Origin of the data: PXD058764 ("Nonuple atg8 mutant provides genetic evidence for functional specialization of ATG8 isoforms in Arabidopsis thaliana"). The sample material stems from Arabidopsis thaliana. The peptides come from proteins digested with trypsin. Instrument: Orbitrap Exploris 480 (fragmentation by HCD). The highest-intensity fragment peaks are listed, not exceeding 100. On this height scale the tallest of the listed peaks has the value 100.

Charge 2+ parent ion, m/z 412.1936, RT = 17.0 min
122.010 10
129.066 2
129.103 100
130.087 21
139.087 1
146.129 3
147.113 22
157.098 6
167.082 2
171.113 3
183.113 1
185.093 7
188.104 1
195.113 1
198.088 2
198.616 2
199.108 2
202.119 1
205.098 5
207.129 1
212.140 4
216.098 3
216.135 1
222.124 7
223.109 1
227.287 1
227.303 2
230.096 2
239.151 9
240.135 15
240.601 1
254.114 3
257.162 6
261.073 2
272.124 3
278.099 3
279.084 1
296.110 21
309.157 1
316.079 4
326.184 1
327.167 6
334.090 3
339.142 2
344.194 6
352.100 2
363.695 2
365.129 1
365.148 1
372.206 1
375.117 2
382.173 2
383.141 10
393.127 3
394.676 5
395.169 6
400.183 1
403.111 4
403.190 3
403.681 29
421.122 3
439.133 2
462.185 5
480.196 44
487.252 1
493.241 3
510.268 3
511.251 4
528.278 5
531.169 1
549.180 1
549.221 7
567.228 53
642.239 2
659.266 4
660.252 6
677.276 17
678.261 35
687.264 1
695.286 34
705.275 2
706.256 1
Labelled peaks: 129.103 = y_1-H2O | 130.087 = y_1-NH3 | 147.113 = y_1 | 157.098 = internal SP-CO | 167.082 = internal SP-H2O | 185.093 = internal SP | 188.104 = internal QS-CO | 198.088 = internal QS-H2O | 216.098 = internal QS | 239.151 = b_2-H2O | 240.135 = b_2-NH3 | 240.601 = y_4 2+ | 254.114 = internal SPS-H2O | 257.162 = b_2 | 272.124 = internal SPS | 278.099 = y_2-H2O | 279.084 = y_2-NH3 | 296.110 = y_2 | 316.079 = internal PSC[Methylthio]-H2O | 326.184 = b_3-H2O | 327.167 = b_3-NH3 | 334.090 = internal PSC[Methylthio] | 339.142 = b_6 2+ | 344.194 = b_3 | 365.129 = y_3-H2O | 383.141 = y_3 | 400.183 = internal QSPS | 403.190 = prec-H2O 2+ | 403.681 = prec-NH3 2+ | 421.122 = internal SPSC[Methylthio] | 462.185 = y_4-H2O | 480.196 = y_4 | 510.268 = b_5-H2O | 511.251 = b_5-NH3 | 528.278 = b_5 | 549.221 = y_5-H2O | 567.228 = y_5 | 659.266 = b_6-H2O | 660.252 = b_6-NH3 | 677.276 = b_6 | 678.261 = y_6-NH3 | 695.286 = y_6
Proposed sequence: KQSPSC[Methylthio]K (confidence 0.99)
Formula: C32H58N10O11S2 | Calculated monoisotopic mass: 822.3728 Da | Error: -0.2 ppm | Cleavages seen: 6 of 6 | Neutral mass: 822.373 Da | Order not shown by the fragments: none